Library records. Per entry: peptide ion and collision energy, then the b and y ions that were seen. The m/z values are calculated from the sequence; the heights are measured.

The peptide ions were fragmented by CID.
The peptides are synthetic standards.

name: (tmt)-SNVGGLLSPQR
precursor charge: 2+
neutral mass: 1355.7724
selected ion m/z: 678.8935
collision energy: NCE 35
# mass/charge	Rel. Int. [%]	assignment
957.557	100	b8
827.473	87	y8
870.525	70	b7
757.441	47	b6
530.314	41	b3
431.245	36	b2
1040.585	28	y10
487.262	25	y4
926.542	25	y9
1182.668	25	b10
400.230	24	y3
644.357	21	b5
600.346	18	y5
587.335	17	b4
770.452	16	y7
317.202	13	b1
713.430	6	y6
414.240	1	y8²⁺

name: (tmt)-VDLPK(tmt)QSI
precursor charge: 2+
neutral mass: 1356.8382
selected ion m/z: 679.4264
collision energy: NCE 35
# mass/charge	Rel. Int. [%]	assignment
444.266	100	b2
914.587	83	y6
801.503	62	y5
613.879	32	b7²⁺
1029.614	32	y7
557.350	30	b3
570.363	27	b6²⁺
506.334	15	b5²⁺
329.239	13	b1
704.450	4	y4
1011.660	3	b5
515.311	2	y7²⁺
654.402	1	b4

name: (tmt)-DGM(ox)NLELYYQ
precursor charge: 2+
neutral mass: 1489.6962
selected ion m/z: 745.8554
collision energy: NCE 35
# mass/charge	Rel. Int. [%]	assignment
1181.571	100	b8
1018.508	69	b7
1344.634	47	b9
310.140	44	y2
905.424	37	b6
715.330	31	y5
473.203	24	y3
345.197	23	b1
586.287	23	y4
663.297	17	b4
776.381	13	b5
1146.514	11	y9
828.414	6	y6
942.457	4	y7
549.254	3	b3
1089.492	1	y8

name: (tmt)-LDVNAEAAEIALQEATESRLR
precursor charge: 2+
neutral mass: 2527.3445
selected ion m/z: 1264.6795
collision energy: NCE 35
# mass/charge	Rel. Int. [%]	assignment
1036.043	100	y19²⁺
1142.589	20	b9
1013.547	14	b8
871.472	13	b6
1177.624	12	b20²⁺
1093.556	11	y20²⁺
1255.673	11	b10
832.464	9	y7
1386.770	9	y12
1657.887	9	y15
458.281	8	b2
942.509	8	b7
1202.649	8	y10
1326.710	8	b11
1696.896	8	b14
531.336	7	y4
1998.023	7	b17
742.430	5	b5
557.350	4	b3
671.393	4	b4
986.508	4	y18²⁺
1439.794	4	b12
829.447	3	y15²⁺
961.506	3	y8
1121.082	3	b19²⁺
1273.686	3	y11
1567.853	3	b13
1586.850	3	y14
1767.933	3	b15
660.379	1	y5
693.889	1	y12²⁺
1089.565	1	y9
1515.812	1	y13
1857.966	1	y17
1868.980	1	b16
1972.009	1	y18

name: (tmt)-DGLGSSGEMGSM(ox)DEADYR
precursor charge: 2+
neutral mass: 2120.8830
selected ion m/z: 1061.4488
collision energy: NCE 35
# mass/charge	Rel. Int. [%]	assignment
338.182	100	y2
653.289	64	y5
1720.679	64	y16
1784.715	64	b16
345.197	27	b1
932.452	27	b8
1469.609	27	b13
1190.445	18	y10
1777.700	18	y17
515.303	9	b3
746.388	9	b6

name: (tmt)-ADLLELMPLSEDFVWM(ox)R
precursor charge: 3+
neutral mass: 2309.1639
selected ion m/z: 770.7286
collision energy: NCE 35
# mass/charge	Rel. Int. [%]	assignment
1015.570	100	b7
648.308	82	y10²⁺
508.234	73	y3
884.529	52	b6
1295.609	43	y10
607.302	21	y4
642.402	19	b4
869.397	16	y6
713.828	15	y11²⁺
998.440	15	y7
1085.472	14	y8
754.370	12	y5
529.318	11	b3
322.154	9	y2
416.234	9	b2
543.240	8	y8²⁺
1225.706	4	b9
1198.556	3	y9
301.207	2	b1
499.724	2	y7²⁺
377.689	1	y5²⁺
599.782	1	y9²⁺
891.434	1	y14²⁺
1312.738	1	b10
1802.945	1	b14

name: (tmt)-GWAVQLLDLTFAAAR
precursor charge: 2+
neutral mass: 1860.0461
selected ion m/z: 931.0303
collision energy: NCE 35
# mass/charge	Rel. Int. [%]	assignment
749.430	100	y7
1112.630	81	b8
771.435	43	b5
544.308	42	b3
643.377	38	b4
884.519	34	b6
1218.684	31	y11
977.541	30	y9
473.271	26	b2
997.603	25	b7
1317.753	25	y12
1090.625	23	y10
864.457	21	y8
1388.790	21	y13
636.346	13	y6
1225.714	12	b9
287.192	7	b1
535.299	7	y5
1326.762	7	b10
1574.869	6	y14
1544.867	5	b12
1615.905	5	b13
1686.942	5	b14
388.230	4	y4
489.274	4	y9²⁺
317.193	3	y3
659.380	1	y12²⁺
1473.830	1	b11

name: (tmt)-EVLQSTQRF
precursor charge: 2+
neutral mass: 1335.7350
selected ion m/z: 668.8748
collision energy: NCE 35
# mass/charge	Rel. Int. [%]	assignment
586.335	100	b8²⁺
359.213	43	b1
699.424	43	b4
458.281	39	b2
571.365	39	b3
879.468	38	y7
978.537	37	y8
638.326	34	y5
786.456	22	b5
766.384	20	y6
1015.562	17	b7
887.504	14	b6
551.294	10	y4
450.246	6	y3
322.187	4	y2
489.772	2	y8²⁺

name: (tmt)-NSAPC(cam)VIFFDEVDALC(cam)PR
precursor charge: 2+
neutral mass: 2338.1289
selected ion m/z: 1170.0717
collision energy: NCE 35
# mass/charge	Rel. Int. [%]	assignment
1837.861	100	y15
616.324	99	y5
959.461	68	y8
1380.682	58	b10
1723.820	58	b13
502.282	53	b3
1368.625	51	y11
971.518	43	b7
1481.709	38	y12
858.434	31	b6
830.419	28	y7
431.245	24	b2
1118.587	22	b8
759.366	18	b5
1074.488	18	y9
1221.557	18	y10
1995.930	15	y17
731.350	13	y6
1509.724	13	b11
1907.941	12	b15
1908.898	12	y16
1265.655	11	b9
344.213	10	b1
1580.778	10	y13
432.202	7	y3
998.469	7	y17²⁺
1608.793	7	b12
919.434	5	y15²⁺
1740.808	5	y14
1794.857	5	b14
545.286	4	y4
599.335	4	b4
741.358	3	y12²⁺
684.816	2	y11²⁺
611.282	1	y10²⁺
870.908	1	y14²⁺

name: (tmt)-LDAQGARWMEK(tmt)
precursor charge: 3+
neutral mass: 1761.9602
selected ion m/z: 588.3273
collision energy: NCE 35
# mass/charge	Rel. Int. [%]	assignment
653.350	100	y9²⁺
458.281	46	b2
376.276	23	y1
694.353	20	b10²⁺
710.864	18	y10²⁺
505.318	17	y2
529.318	17	b3
525.292	14	y6²⁺
822.438	14	y4
636.359	12	y3
471.272	11	b7²⁺
657.377	6	b4
714.398	6	b5
785.435	6	b6
343.254	5	b1
553.803	5	y7²⁺
617.832	4	y8²⁺
629.832	4	b9²⁺
489.773	2	y5²⁺
564.312	2	b8²⁺

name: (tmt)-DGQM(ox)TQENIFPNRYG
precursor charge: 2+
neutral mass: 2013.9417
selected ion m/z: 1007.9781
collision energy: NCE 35
# mass/charge	Rel. Int. [%]	assignment
606.299	100	y5
753.368	75	y6
345.197	50	b1
980.495	50	y8
1262.588	50	b9
1409.657	50	b10
888.930	25	b13²⁺
1670.759	25	y14

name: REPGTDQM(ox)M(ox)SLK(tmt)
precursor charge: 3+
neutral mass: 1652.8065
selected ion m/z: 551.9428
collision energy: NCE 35
# mass/charge	Rel. Int. [%]	assignment
684.839	100	y10²⁺
376.276	88	y1
539.718	56	b9²⁺
639.776	51	b11²⁺
286.151	45	b2
576.392	36	y3
489.360	33	y2
583.234	33	b10²⁺
466.201	27	b8²⁺
435.735	25	y5²⁺
541.273	25	b5
499.764	17	y6²⁺
656.300	14	b6
723.427	14	y4
362.217	12	y4²⁺
784.358	12	b7
931.394	7	b8
607.802	5	y8²⁺
392.683	3	b7²⁺
440.225	2	b4
557.278	2	y7²⁺
636.312	2	y9²⁺
749.360	2	y11²⁺
288.700	1	y3²⁺
383.204	1	b3

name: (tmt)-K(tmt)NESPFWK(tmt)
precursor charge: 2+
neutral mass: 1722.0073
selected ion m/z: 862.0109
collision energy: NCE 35
# mass/charge	Rel. Int. [%]	assignment
806.476	100	y4
830.514	88	b3
893.508	88	y5
376.276	60	y1
1136.594	57	y7
917.546	56	b4
587.428	49	b1
562.355	45	y2
1347.746	35	b7
1161.667	34	b6
701.471	32	b2
581.337	20	b6²⁺
674.377	13	b7²⁺
1022.551	11	y6
709.423	10	y3
459.276	4	b4²⁺
403.742	2	y4²⁺
1014.598	2	b5